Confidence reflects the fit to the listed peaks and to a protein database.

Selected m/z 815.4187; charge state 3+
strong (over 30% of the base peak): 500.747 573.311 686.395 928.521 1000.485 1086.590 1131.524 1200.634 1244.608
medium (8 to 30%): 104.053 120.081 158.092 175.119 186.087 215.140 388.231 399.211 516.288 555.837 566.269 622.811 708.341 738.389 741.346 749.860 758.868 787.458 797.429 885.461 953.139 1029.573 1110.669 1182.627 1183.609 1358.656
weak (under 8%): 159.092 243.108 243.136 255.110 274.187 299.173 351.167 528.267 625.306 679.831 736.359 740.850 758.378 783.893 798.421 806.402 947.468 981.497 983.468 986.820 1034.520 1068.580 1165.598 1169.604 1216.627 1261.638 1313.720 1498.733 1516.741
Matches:
- NQRPELFDMLNGTIEIGQNVR, probability 0.99
PTMs: none
Chemical formula: C104H170N32O34S
Theoretical neutral mass: 2443.2278 Da
Error: +2.6 ppm
Intensity explained: 84%
Backbone bonds with an ion: 18 of 20
Protein's organism: Cellulophaga lytica
Observed mass: 2443.234 Da
Ions assigned:
- 175.119: y1
- 274.187: y2
- 388.231: y3
- 516.288: y4
- 573.311: y5
- 686.395: y6
- 928.521: y8
- 1029.573: y9
- 1086.590: y10
- 1200.634: y11
- 1313.720: y12
- 1165.598: y20^2+
- 243.108: b2
- 399.211: b3
- 625.306: b5
- 738.389: b6
- 885.461: b7
- 1000.485: b8
- 500.747: b8^2+
- 1131.524: b9
- 566.269: b9^2+
- 1244.608: b10
- 622.811: b10^2+
- 1358.656: b11
- 679.831: b11^2+
- 708.341: b12^2+
- 758.868: b13^2+
- 158.092: y1-NH3
- 797.429: y7-H2O
- 798.421: y7-NH3
- 1068.580: y10-H2O
- 1182.627: y11-H2O
- 1183.609: y11-NH3
- 983.468: b8-NH3
- 749.860: b13-H2O^2+
- 806.402: b14-H2O^2+
- 186.087: int GQ
- 215.140: int TI
- 243.136: int EL
- 299.173: int IGQ
- 104.053: immonium M
- 120.081: immonium F

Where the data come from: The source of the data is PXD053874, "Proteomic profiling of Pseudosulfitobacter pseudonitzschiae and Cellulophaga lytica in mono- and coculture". Organisms in this study: Cellulophaga lytica and Pseudosulfitobacter pseudonitzschiae. Conditions of this sample: material: cells from agar colonies; medium: RMAR agar (1.2% agar). The protease here was trypsin. Instrument and fragmentation method: Orbitrap Exploris 480, HCD.